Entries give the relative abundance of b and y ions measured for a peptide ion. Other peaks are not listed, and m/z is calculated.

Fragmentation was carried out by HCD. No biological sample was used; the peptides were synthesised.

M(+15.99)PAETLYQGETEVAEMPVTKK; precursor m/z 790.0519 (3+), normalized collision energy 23
(245.10,33) b2+
(855.42,33) y15++
(903.50,100) y8+
(911.97,67) y16++
(962.49,33) y17++
(1002.57,33) y9+
(1027.01,67) y18++
(1062.53,67) y19++
(1111.06,33) y20++

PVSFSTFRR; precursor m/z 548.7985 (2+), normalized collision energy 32
(175.12,100) y1+
(197.13,53) b2+
(284.16,31) b3+
(331.22,3) y2+
(407.22,6) y6++
(431.23,5) b4+
(450.74,32) y7++
(478.29,5) y3+
(500.27,39) y8++
(579.34,8) y4+
(666.37,27) y5+
(813.44,12) y6+
(900.47,42) y7+
(922.48,22) b8+
(999.54,11) y8+

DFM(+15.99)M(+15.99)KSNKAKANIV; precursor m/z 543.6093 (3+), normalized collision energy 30
(118.09,100) y1+
(231.17,27) y2+
(263.10,41) b2+
(372.24,8) y7++
(386.65,5) b6++
(410.14,24) b3+
(429.26,5) y8++
(443.68,14) b7++
(472.78,11) y9++
(536.83,11) y10++
(557.17,8) b4+
(607.29,11) b10++
(610.34,35) y11++
(615.38,41) y6+
(642.81,19) b11++
(683.86,95) y12++
(699.83,92) b12++
(743.48,8) y7+
(756.37,89) b13++
(772.30,5) b6+
(857.52,5) y8+
(886.34,8) b7+
(944.55,3) y9+

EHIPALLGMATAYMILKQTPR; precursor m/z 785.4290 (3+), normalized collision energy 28
(175.12,2) y1+
(267.11,40) b2+
(272.17,2) y2+
(380.19,56) b3+
(501.28,5) y4+
(575.33,3) y9++
(629.37,5) y5+
(661.37,2) b6+
(742.46,5) y6+
(790.92,6) y14++
(847.46,10) y15++
(855.54,2) y7+
(904.00,5) y16++
(939.52,3) y17++
(986.58,3) y8+
(988.05,100) y18++
(1044.59,13) y19++
(1149.64,5) y9+
(1220.68,2) y10+
(1321.73,3) y11+
(1580.83,2) y14+

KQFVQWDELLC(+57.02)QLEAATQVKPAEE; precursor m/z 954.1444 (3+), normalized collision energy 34
(148.06,19) y1+
(257.16,7) b2+
(277.10,12) y2+
(287.15,3) y5++
(348.14,6) y3+
(404.23,10) b3+
(445.19,100) y4+
(451.23,2) y8++
(466.73,2) b7++
(503.30,26) b4+
(573.29,78) y5+
(587.80,10) b9++
(631.36,20) b5+
(644.34,9) b10++
(672.36,24) y6+
(724.36,5) b11++
(787.38,2) y14++
(788.38,8) b12++
(800.41,12) y7+
(817.44,10) b6+
(844.93,7) b13++
(900.46,2) y16++
(901.46,24) y8+
(909.45,2) b14++
(932.46,7) b7+
(944.97,2) b15++
(972.50,17) y9+
(980.49,1) b16++
(1043.54,19) y10+
(1061.51,17) b8+
(1172.58,14) y11+
(1174.59,21) b9+
(1285.66,4) y12+
(1287.67,15) b10+

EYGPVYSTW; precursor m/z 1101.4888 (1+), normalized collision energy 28
(205.10,14) y1+
(293.11,16) b2+
(306.14,54) y2+
(350.13,14) b3+
(393.18,7) y3+
(546.26,93) b5+
(556.24,48) y4+
(709.32,100) b6+
(752.36,64) y6+
(796.35,29) b7+
(809.38,71) y7+
(897.40,16) b8+
(972.45,5) y8+

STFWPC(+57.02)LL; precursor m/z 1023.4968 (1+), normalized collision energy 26
(336.16,6) b3+
(405.22,4) y3+
(502.27,100) y4+
(522.23,5) b4+
(619.29,3) b5+
(688.35,16) y5+
(779.32,3) b6+
(835.42,1) y6+
(892.40,6) b7+

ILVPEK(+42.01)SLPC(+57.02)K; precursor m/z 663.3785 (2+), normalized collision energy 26
(147.11,1) y1+
(227.18,77) b2+
(326.24,14) b3+
(404.20,11) y3+
(500.76,100) y8++
(517.28,2) y4+
(550.29,30) y9++
(604.31,3) y5+
(774.42,2) y6+
(903.46,2) y7+
(1000.51,72) y8+
(1099.58,12) y9+

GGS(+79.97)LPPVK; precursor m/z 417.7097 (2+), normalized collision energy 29
(115.05,3) b2+
(147.11,14) y1+
(220.65,7) y4++
(246.18,4) y2+
(282.05,6) b3+
(343.23,16) y3+
(440.29,100) y4+
(553.37,4) y5+
(720.37,4) y6+